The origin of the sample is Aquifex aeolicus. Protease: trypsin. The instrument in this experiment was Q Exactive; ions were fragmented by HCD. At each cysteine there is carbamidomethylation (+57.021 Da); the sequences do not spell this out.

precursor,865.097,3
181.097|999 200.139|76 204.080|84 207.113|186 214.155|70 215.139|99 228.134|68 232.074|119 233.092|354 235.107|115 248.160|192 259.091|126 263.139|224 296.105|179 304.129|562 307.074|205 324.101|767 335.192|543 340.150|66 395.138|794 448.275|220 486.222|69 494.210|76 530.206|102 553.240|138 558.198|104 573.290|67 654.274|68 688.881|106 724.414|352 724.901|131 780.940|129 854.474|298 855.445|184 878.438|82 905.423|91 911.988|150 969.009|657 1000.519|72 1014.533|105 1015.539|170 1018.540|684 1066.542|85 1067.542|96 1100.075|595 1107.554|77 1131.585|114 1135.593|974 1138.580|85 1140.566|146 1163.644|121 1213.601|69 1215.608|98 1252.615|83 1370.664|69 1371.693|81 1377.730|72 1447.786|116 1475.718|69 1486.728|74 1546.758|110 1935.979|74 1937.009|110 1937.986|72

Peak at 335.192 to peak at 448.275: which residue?
The difference is 113.083, which corresponds to leucine or isoleucine (L/I), residue mass 113.084.

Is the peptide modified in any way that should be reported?
No, nothing to report.

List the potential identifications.
YCAYVNDFIAGRPNLDYLISTK
Confidence: 99%

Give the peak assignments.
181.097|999[unassigned] 200.139|76[internal NL-CO] 204.080|84[internal CA-CO] 207.113|186[internal AY-CO] 214.155|70[unassigned] 215.139|99[unassigned] 228.134|68[internal NL] 232.074|119[internal CA] 233.092|354[unassigned] 235.107|115[internal AY] 248.160|192[y2] 259.091|126[unassigned] 263.139|224[internal YV] 296.105|179[a2] 304.129|562[unassigned] 307.074|205[unassigned] 324.101|767[b2] 335.192|543[y3] 340.150|66[unassigned] 395.138|794[b3] 448.275|220[y4] 486.222|69[unassigned] 494.210|76[unassigned] 530.206|102[a4] 553.240|138[unassigned] 558.198|104[b4] 573.290|67[unassigned] 654.274|68[unassigned] 688.881|106[y12++] 724.414|352[unassigned] 724.901|131[unassigned] 780.940|129[y14++] 854.474|298[y15++] 855.445|184[unassigned] 878.438|82[unassigned] 905.423|91[unassigned] 911.988|150[y16++] 969.009|657[y17++] 1000.519|72[unassigned] 1014.533|105[unassigned] 1015.539|170[unassigned] 1018.540|684[y18++] 1066.542|85[unassigned] 1067.542|96[unassigned] 1100.075|595[y19++] 1107.554|77[unassigned] 1131.585|114[unassigned] 1135.593|974[y20++] 1138.580|85[unassigned] 1140.566|146[unassigned] 1163.644|121[unassigned] 1213.601|69[unassigned] 1215.608|98[y21++] 1252.615|83[unassigned] 1370.664|69[unassigned] 1371.693|81[unassigned] 1377.730|72[unassigned] 1447.786|116[y13] 1475.718|69[unassigned] 1486.728|74[unassigned] 1546.758|110[unassigned] 1935.979|74[unassigned] 1937.009|110[y17] 1937.986|72[unassigned]

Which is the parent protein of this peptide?
Tetratricopeptide repeat protein (aq_1989, O67796), residues 216 to 237.

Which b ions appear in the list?
b2, b3 and b4.

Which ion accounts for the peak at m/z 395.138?
m/z 395.138 is assigned as b3, that is, the first 3 residues (YCA), charge 1+.